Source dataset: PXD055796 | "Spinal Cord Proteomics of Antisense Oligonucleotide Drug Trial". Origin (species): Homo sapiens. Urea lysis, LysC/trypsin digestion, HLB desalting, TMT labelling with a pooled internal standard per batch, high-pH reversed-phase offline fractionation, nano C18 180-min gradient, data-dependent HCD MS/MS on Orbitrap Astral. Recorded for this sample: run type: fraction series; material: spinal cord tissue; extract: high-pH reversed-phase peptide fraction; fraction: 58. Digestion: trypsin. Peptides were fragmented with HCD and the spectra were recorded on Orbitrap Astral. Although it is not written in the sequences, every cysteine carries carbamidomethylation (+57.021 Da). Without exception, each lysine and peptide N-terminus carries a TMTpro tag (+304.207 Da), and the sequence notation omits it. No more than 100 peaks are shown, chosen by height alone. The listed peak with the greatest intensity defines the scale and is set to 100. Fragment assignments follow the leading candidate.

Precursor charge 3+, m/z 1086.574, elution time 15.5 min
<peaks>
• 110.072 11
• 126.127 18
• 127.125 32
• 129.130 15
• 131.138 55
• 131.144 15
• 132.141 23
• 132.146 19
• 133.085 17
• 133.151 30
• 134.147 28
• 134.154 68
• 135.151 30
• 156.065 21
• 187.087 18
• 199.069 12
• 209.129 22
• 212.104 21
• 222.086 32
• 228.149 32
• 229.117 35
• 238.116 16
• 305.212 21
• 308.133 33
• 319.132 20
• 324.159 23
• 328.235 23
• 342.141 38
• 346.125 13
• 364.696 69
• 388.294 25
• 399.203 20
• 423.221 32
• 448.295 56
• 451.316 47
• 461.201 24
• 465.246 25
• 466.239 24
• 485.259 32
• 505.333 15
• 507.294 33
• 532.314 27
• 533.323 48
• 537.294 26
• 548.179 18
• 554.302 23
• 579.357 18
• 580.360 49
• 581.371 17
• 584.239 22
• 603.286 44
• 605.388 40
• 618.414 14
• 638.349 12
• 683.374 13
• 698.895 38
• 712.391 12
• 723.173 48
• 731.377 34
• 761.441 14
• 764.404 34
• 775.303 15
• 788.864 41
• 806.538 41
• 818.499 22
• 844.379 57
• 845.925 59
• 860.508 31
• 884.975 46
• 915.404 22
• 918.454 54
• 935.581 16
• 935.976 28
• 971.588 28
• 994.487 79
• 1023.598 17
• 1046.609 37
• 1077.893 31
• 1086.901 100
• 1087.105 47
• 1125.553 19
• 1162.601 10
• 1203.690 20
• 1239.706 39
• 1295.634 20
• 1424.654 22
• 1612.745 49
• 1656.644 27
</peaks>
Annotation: 451.316 [y1] | 580.360 [y2] | 806.538 [y4] | 935.581 [y5] | 532.314 [y6^2] | 505.333 [b2] | 764.404 [b5] | 1295.634 [b10] | 1424.654 [b11] | 1612.745 [b13] | 1046.609 [y6-NH3] | 1162.601 [b9-H2O] | 305.212 [cleaved tag] | 126.127 [tag reporter] | 127.125 [tag reporter] | 129.130 [tag reporter] | 131.138 [tag reporter] | 131.144 [tag reporter] | 132.141 [tag reporter] | 132.146 [tag reporter] | 133.151 [tag reporter] | 134.147 [tag reporter] | 134.154 [tag reporter] | 135.151 [tag reporter]
Proposed sequence: LSN[Deamidated]GSIDSTDETSQIVELQELLEK
ID confidence: 85%
Other possibilities: none
Molecular formula: C127[13C]14H235N29[15N]4O53
Intensity explained: 27%
Backbone bonds with an ion: 10 of 23
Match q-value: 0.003
Organism: Homo sapiens
Observed mass: 3256.700 Da
Order not shown by the fragments: L1-S2, N3-S5, I6-D10, T12-S13, Q14-L18